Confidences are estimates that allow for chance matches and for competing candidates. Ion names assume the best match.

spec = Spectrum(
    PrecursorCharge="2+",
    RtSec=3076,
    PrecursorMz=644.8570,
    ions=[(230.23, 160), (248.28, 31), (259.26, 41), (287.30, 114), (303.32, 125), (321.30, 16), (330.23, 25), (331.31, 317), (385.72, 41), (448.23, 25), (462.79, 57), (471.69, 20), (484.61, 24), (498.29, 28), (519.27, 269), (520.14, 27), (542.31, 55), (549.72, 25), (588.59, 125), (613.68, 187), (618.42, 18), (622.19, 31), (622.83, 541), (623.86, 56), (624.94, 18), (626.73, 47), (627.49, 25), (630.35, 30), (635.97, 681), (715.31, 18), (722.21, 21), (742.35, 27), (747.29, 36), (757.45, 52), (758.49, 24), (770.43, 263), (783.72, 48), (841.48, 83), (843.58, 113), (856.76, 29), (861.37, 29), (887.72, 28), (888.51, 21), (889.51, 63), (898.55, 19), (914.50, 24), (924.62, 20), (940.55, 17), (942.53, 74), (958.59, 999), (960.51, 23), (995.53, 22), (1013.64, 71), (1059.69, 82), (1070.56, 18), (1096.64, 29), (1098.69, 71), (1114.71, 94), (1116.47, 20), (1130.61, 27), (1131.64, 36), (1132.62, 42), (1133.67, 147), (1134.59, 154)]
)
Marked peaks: 448.23: y4, 519.27: y5 +A, 861.37: y8 +NVE, 958.59: y9 +P, 331.31: b1 +(tmt)-T, 542.31: b3 +PN, 770.43: b5 +VE, 841.48: b6 +A, 942.53: b7 +T, 1013.64: b8 +A, 1114.71: b9 +T, 330.23: y3-NH3, 630.35: y6-H2O, 940.55: y9-H2O, 924.62: b7-H2O, 995.53: b8-H2O, 1096.64: b9-H2O, 303.32: a1, 914.50: a7, 635.97: precursor-H2O 2+, 520.14: y5 13C
Candidate: (tmt)-TPNVEATATR 0.99
Modified residues: a TMT 6/10/11-plex tag on the N-terminus | Elemental formula: C51[13C]4H94N15[15N]O19 | Theoretical neutral mass: 1287.6986 Da | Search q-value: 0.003 | Organism: Paratrimastix pyriformis

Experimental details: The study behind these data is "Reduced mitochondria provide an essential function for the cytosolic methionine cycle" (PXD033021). This sample is of Paratrimastix pyriformis origin. Digestion was done with trypsin. Instrument: Orbitrap Fusion, CID. Fragment tolerance: 0.5 m/z.